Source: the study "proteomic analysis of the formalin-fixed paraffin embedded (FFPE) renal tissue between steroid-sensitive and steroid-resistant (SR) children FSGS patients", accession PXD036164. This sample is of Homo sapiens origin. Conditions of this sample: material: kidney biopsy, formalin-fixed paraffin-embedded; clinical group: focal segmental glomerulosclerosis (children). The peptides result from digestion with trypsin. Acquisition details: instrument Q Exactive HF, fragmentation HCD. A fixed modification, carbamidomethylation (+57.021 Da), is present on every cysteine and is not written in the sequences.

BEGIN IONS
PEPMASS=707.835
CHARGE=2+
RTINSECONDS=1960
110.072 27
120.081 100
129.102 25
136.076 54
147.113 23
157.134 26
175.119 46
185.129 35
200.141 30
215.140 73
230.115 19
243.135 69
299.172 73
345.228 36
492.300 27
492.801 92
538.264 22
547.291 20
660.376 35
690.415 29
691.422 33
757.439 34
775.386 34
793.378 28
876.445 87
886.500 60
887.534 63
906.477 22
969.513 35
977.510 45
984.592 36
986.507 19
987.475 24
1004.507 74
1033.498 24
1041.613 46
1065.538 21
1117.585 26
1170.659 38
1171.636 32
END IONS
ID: DSFGNDYIENLK
How sure: 0.60
Lower-ranked matches: none
Neutral mass: 1413.655 Da
Assignments: 147.113 [y1] | 1065.538 [y9] | 129.102 [y1-18] | 876.445 [y7-18] | 120.081 [imm(F)] | 136.076 [imm(Y)]